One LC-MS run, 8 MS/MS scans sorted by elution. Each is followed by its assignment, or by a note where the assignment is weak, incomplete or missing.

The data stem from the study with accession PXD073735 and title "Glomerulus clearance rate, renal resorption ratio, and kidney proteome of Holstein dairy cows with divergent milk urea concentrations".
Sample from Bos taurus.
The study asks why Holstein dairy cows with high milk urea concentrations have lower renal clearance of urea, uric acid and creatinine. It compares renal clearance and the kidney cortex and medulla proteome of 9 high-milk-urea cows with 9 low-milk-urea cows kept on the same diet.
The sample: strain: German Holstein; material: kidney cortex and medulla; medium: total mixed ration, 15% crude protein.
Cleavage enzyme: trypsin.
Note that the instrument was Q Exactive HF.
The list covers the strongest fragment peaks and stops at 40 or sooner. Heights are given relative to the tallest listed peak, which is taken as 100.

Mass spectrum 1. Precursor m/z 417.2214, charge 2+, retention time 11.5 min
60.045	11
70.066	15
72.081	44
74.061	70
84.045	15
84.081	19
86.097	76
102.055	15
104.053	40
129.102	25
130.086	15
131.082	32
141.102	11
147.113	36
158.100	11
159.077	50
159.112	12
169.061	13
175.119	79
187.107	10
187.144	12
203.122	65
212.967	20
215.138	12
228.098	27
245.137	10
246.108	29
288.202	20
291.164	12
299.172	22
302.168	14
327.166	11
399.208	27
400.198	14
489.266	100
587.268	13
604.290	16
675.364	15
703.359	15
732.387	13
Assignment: TGSVPTGSK
Probability correct: 0.99
Monoisotopic mass: 832.4290 Da; Error: -1.0 ppm; Order taken from the database: P5-T6, G7-S8
Ions assigned: 147.113 [y1 +K]; 291.164 [y3 +GS]; 489.266 [y5 +PT]; 245.137 [y5++]; 675.364 [y7 +SV]; 732.387 [y8 +G]; 159.077 [b2 +TG]; 246.108 [b3 +S]; 129.102 [y1-H2O]; 130.086 [y1-NH3]; 228.098 [b3-H2O]; 327.166 [b4-H2O]; 74.061 [a1]; 131.082 [a2]; 159.112 [int. SV-CO]; 187.107 [int. SV]; 60.045 [S immonium]; 70.066 [P immonium]; 72.081 [V immonium]; 84.081 [K-NH3 immonium]

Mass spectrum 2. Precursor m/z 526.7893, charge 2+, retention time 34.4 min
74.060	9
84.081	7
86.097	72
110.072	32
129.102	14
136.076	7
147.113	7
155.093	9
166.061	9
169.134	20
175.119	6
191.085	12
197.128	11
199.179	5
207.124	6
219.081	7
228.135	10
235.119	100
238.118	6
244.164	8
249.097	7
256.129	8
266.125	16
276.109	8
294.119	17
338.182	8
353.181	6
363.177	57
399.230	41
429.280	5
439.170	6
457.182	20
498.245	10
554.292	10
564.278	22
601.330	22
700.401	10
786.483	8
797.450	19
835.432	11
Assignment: [+27.9949]-NLPVGDGKPK
Probability correct: 0.75
Ions assigned: 147.113 [y1 +K]; 244.164 [y2 +P]; 429.280 [y4 +GK]; 601.330 [y6 +GD]; 700.401 [y7 +V]; 797.450 [y8 +P]; 399.230 [y8++]; 256.129 [b2 +[+27.9949]-NL]; 353.181 [b3 +P]; 129.102 [y1-H2O]; 238.118 [b2-H2O]; 228.135 [a2]; 554.292 [int. PVGDGK]; 84.081 [K-NH3 immonium]; 86.097 [L/I immonium]

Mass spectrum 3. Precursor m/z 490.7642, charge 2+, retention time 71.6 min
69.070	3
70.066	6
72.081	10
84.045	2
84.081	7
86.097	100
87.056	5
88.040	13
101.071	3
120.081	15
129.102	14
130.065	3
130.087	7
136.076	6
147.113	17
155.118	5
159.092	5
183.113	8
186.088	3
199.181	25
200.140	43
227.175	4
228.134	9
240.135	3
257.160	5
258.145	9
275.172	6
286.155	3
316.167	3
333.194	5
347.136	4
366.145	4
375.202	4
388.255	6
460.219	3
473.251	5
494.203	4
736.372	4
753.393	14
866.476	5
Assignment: NLFW[+31.9898]IQK
Probability correct: 0.90
Monoisotopic mass: 979.5127 Da; Error: +1.2 ppm; Order taken from the database: none
Ions assigned: 147.113 [y1 +K]; 275.172 [y2 +Q]; 388.255 [y3 +I]; 753.393 [y5 +FW[+31.9898]]; 866.476 [y6 +L]; 228.134 [b2 +NL]; 375.202 [b3 +F]; 129.102 [y1-H2O]; 130.087 [y1-NH3]; 257.160 [y2-H2O]; 258.145 [y2-NH3]; 736.372 [y5-NH3]; 87.056 [a1]; 200.140 [a2]; 366.145 [int. FW[+31.9898]]; 460.219 [int. W[+31.9898]IQ]; 84.045 [Q-NH3 immonium]; 84.081 [K-NH3 immonium]; 86.097 [L/I immonium]; 101.071 [Q immonium]; 120.081 [F immonium]; 159.092 [W immonium]

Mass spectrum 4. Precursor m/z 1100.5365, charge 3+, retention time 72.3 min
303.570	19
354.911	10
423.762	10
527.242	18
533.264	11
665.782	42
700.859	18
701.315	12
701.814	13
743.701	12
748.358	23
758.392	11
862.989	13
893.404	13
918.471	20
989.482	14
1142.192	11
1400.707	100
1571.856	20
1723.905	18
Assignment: SPGSPTPSM[+15.9949]SADQAASSPLLPLNSAGLSQGDVSR picked at isotope +1
Probability correct: 0.55
Ions assigned: 533.264 [y5]; 748.358 [y7 +SQ]; 918.471 [y9 +GL]; 989.482 [y10 +A]; 1400.707 [y14]; 700.859 [y14++]; 1723.905 [y17 +PLL]; 527.242 [b6]

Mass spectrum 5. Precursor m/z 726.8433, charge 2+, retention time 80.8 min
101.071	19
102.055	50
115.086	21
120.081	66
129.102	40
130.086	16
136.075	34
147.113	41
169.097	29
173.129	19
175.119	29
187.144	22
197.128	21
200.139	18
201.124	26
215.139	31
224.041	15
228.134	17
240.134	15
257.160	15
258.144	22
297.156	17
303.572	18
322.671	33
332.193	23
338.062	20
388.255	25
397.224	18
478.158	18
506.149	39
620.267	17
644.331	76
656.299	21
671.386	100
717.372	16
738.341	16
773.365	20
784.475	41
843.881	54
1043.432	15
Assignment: C[+47.9847]EGPAYLPWLQK
Probability correct: 0.85
Monoisotopic mass: 1451.6755 Da; Error: -2.4 ppm; Order taken from the database: C1-G3, P4-A5, P8-W9, L10-Q11
Ions assigned: 147.113 [y1 +K]; 388.255 [y3 +LQ]; 671.386 [y5 +PW]; 784.475 [y6 +L]; 338.062 [b3 +C[+47.9847]EG]; 506.149 [b5 +PA]; 129.102 [y1-H2O]; 130.086 [y1-NH3]; 257.160 [y2-H2O]; 258.144 [y2-NH3]; 478.158 [a5]; 397.224 [int. LPW]; 101.071 [Q immonium]; 102.055 [E immonium]; 136.075 [Y immonium]

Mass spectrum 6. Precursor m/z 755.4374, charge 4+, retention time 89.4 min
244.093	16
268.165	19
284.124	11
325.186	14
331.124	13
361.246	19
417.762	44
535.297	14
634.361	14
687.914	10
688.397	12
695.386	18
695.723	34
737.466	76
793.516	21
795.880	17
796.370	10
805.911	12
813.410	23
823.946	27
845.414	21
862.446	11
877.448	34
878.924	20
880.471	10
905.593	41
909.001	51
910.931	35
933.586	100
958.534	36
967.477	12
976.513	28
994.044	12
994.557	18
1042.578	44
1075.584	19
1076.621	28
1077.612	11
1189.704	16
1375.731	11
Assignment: LVSRPALPVPAVGIGTIHLQQHEEILTK picked at isotope +2
Probability correct: 0.90
Monoisotopic mass: 3015.7233 Da; Order taken from the database: L1-L7, G13-I14, G15-I17, H18-I25, L26-K28
Ions assigned: 361.246 [y3 +LTK]; 1375.731 [y11]; 823.946 [y14++ +GTI]; 909.001 [y16++ +GI]; 958.534 [y17++ +V]; 994.044 [y18++ +A]; 1042.578 [y19++ +P]; 695.386 [y19+++]; 737.466 [b7]; 417.762 [b8++ +P]; 933.586 [b9 +V]; 905.593 [a9]; 268.165 [int. VPA]; 325.186 [int. PAVG]; 695.723 [y19+++ 13C]

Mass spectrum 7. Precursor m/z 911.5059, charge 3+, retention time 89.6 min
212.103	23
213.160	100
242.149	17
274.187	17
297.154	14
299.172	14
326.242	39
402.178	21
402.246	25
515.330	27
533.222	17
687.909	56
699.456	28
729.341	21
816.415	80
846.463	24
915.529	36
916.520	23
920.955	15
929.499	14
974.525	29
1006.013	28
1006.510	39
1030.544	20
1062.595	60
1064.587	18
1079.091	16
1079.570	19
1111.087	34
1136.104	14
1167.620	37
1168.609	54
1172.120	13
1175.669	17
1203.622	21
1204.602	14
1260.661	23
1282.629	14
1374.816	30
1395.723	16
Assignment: LVLAGGPLGIM[+15.9949]QAVLDHTIPYLHMR picked at isotope +1
Probability correct: 0.90
Monoisotopic mass: 2730.4713 Da; Order taken from the database: L1-V2, A4-G6, P7-L8, G9-I10, M11-V14, P20-R25
Ions assigned: 816.415 [y6]; 929.499 [y7 +I]; 1030.544 [y8 +T]; 1167.620 [y9 +H]; 1282.629 [y10 +D]; 1395.723 [y11 +L]; 920.955 [y15++]; 1006.013 [y17++ +GI]; 1111.087 [y19++ +PL]; 1203.622 [y22++ +AGG]; 213.160 [b2 +LV]; 326.242 [b3 +L]; 212.103 [int. GGP]; 242.149 [int. LAG]; 299.172 [int. QAV]; 1006.510 [y17++ 13C]

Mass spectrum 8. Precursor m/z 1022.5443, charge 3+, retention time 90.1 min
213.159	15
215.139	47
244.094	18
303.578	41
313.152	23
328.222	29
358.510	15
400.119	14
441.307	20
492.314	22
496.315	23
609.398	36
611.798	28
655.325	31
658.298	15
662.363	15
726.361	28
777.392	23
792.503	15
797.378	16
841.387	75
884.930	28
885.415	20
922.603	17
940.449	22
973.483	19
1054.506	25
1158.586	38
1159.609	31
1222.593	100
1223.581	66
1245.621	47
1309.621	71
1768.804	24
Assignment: TILLSVISLLNEPNTFSPANVDASVM[+15.9949]FR picked at isotope +1
Probability correct: 0.80
Alternative assignments: TILLSVISLLNEPN[+0.9840]TFSPANVDASVM[+15.9949]FR - 0.05
Either deamidation, or the instrument picked a heavier isotope.
Ions assigned for the first candidate: 655.325 [y5]; 726.361 [y6 +A]; 841.387 [y7 +D]; 940.449 [y8 +V]; 1054.506 [y9 +N]; 1222.593 [y11 +PA]; 611.798 [y11++]; 1309.621 [y12 +S]; 884.930 [y16++]; 215.139 [b2 +TI]; 328.222 [b3 +L]; 441.307 [b4 +L]; 662.363 [y6-CH4SO]; 777.392 [y7-CH4SO]; 1158.586 [y11-CH4SO]; 1245.621 [y12-CH4SO]; 609.398 [b6-H2O]; 922.603 [b9-H2O]; 213.159 [int. VI]; 244.094 [int. NE]; 313.152 [int. PNT]